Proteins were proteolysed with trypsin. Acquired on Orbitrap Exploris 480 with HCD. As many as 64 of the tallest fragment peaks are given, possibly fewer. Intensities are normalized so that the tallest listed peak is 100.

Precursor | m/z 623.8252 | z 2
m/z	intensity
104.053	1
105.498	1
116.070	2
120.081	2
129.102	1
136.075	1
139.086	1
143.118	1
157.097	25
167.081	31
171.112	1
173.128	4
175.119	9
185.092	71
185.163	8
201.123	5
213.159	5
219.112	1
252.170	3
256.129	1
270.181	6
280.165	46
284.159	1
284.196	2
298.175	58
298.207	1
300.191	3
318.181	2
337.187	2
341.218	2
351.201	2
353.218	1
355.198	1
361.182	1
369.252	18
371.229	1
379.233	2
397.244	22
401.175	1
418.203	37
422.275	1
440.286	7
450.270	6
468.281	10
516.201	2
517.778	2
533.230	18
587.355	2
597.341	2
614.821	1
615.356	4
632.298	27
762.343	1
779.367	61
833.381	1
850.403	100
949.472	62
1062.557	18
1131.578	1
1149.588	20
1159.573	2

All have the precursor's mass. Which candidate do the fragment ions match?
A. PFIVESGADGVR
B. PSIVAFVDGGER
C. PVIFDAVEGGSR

Candidate B: PSIVAFVDGGER.

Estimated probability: 99%
Labelled peaks: {"immonium F": 120.081, "int. VA-CO": 143.118, "a2": 157.097, "b2-H2O": 167.081, "int. VA": 171.112, "int. SI-CO": 173.128, "y1": 175.119, "b2": 185.092, "int. IV-CO": 185.163, "int. SI": 201.123, "int. IV": 213.159, "int. AF": 219.112, "a3": 270.181, "b3-H2O": 280.165, "int. IVA": 284.196, "b3": 298.175, "int. SIV": 300.191, "int. VAF": 318.181, "y3": 361.182, "int. SIVA": 371.229, "b4-H2O": 379.233, "b4": 397.244, "y4-NH3": 401.175, "y4": 418.203, "a5": 440.286, "b5-H2O": 450.270, "b5": 468.281, "y5-NH3": 516.201, "y5": 533.230, "b6-H2O": 597.341, "precursor-H2O 2+": 614.821, "y6": 632.298, "y7-NH3": 762.343, "y7": 779.367, "y8-NH3": 833.381, "y8": 850.403, "y9": 949.472, "y10": 1062.557, "y11-H2O": 1131.578, "y11": 1149.588}